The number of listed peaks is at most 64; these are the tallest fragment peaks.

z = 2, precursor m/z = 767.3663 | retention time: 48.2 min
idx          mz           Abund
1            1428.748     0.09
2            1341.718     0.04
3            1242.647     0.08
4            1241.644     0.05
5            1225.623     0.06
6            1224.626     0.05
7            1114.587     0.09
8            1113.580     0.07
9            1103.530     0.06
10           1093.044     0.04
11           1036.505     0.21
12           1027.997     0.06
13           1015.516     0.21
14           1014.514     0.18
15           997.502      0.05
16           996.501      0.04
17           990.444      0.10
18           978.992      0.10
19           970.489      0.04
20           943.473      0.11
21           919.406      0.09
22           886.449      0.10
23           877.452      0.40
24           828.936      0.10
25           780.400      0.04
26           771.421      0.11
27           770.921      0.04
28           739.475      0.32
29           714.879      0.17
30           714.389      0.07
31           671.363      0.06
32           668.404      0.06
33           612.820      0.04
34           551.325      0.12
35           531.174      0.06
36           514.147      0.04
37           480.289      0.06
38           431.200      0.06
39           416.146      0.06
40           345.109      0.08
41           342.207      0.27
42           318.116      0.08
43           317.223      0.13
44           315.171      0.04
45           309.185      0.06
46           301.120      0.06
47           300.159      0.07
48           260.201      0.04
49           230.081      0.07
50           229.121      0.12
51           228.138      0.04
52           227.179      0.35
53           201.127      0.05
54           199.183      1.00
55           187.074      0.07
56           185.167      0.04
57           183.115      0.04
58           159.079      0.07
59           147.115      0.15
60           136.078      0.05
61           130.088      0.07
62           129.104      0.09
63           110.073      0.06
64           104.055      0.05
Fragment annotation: y8 919.406, y9 +A 990.444, y10 +I 1103.530, b2 +AD 187.074, b3 +M 318.116, b4 +I 431.200, a2 159.079, imm. M 104.055
Candidate: ADMIIAGMNPTDER (90%)
Mods: none
Monoisotopic mass: 1532.6963 Da
Stretches of unproven order: A1-D2, G7-R14
Probably mixed in: ILDANDDLSVQVHPNDAYGLK (3+, m/z 766.39): y1 147.115, b2 227.179, y2 260.201, y3 317.223, b3 342.207, y4 480.289, y5 551.325, y7 780.400, y8 877.452, y9 1014.514, y10 1113.580, y11 1241.644

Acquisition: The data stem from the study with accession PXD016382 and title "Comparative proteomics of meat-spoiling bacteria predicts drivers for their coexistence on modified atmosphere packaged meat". The digest was prepared with trypsin. Instrument = Q Exactive HF-X; fragmentation = HCD.